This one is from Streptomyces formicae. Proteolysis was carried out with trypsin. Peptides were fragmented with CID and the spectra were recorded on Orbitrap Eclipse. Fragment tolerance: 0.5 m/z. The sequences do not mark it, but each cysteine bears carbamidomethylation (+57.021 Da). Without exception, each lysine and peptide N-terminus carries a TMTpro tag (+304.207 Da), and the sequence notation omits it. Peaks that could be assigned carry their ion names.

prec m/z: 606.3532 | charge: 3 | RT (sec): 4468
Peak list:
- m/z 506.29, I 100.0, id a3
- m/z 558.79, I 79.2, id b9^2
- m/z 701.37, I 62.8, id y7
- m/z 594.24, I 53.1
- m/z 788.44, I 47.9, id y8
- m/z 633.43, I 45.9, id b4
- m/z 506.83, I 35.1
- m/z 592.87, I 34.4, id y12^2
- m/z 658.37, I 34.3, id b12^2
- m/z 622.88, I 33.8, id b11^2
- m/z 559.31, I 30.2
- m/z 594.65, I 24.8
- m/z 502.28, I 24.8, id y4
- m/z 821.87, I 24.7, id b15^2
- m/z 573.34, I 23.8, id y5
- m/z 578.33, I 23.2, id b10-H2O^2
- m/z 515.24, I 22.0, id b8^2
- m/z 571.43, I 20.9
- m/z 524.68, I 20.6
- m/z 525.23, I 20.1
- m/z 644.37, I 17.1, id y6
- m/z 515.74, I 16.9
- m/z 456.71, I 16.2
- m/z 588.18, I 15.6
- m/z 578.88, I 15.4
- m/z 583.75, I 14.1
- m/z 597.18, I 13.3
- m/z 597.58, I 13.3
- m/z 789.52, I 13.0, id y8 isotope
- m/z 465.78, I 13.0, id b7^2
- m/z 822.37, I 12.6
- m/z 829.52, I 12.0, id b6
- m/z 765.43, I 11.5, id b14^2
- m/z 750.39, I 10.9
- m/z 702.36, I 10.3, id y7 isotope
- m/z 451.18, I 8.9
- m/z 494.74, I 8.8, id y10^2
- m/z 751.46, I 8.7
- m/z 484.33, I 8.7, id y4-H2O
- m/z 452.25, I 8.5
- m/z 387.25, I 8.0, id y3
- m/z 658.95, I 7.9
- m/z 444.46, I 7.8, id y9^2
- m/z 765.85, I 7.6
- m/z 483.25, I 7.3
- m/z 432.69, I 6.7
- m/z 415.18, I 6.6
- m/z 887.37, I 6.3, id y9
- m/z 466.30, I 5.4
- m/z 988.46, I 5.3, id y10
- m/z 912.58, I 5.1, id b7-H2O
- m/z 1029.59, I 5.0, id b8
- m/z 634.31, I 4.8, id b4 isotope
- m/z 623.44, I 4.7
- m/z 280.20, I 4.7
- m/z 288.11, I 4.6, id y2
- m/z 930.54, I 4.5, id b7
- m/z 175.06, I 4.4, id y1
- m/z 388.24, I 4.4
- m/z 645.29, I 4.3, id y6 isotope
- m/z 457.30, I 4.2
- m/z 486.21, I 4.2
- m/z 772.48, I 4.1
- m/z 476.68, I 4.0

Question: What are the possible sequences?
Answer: AGTVPVTVSGAADVLR
Conf.: 0.99

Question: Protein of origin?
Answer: Phenazine biosynthesis protein PhzF like (KY5_2291, A0A291Q6G4), residues 112 to 127.

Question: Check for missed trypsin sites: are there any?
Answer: There are none.